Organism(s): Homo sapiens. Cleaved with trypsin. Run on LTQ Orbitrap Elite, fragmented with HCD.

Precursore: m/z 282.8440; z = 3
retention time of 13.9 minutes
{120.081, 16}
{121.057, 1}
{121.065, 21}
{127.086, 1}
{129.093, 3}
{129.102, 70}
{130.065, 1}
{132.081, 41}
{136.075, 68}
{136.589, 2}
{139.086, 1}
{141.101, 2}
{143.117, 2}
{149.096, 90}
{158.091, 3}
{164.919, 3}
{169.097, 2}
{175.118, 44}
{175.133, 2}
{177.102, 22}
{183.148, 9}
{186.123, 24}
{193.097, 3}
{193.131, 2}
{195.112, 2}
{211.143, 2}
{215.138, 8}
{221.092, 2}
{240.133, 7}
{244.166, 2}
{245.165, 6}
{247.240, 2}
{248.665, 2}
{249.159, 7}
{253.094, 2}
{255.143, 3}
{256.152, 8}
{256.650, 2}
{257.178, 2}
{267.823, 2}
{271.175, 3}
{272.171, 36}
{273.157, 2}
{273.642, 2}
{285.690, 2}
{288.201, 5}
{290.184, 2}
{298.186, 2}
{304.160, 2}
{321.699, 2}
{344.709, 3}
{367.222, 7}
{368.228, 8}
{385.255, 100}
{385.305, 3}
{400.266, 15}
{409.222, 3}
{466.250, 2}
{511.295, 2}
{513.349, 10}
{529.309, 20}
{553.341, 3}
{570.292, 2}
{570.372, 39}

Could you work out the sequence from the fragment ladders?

The precursor m/z of 282.8440 at charge 3+ translates to a neutral mass of 845.510 Da.

y ladder (C-terminus first), start = water + proton (19.018):
y1 175.118: +156.100 = R
y2 288.201: +113.083 = L/I
y3 385.255: +97.054 = P
y4 513.349: +128.094 = K
y5 570.372: +57.023 = G
Beyond the last y ion, up to the whole peptide (MH+): 276.15 = a gap that may be L/I + Y (this step gives no order)

That gives {276.15}GKPLR; these steps do not settle the rest. Read L as L or I.

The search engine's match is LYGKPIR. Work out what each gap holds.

Gap 276.15 -> LY (276.147)
Whole peptide: calculated 845.512 Da, measured 845.510.

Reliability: almost certain
Interpreted peaks:
- 175.118: y1
- 288.201: y2
- 385.255: y3
- 193.131: y3 2+
- 513.349: y4
- 257.178: y4 2+
- 570.372: y5
- 285.690: y5 2+
- 367.222: y6 2+
- 158.091: y1-NH3
- 271.175: y2-NH3
- 368.228: y3-NH3
- 248.665: y4-NH3 2+
- 553.341: y5-NH3
- 249.159: a2
- 136.075: imm(Y)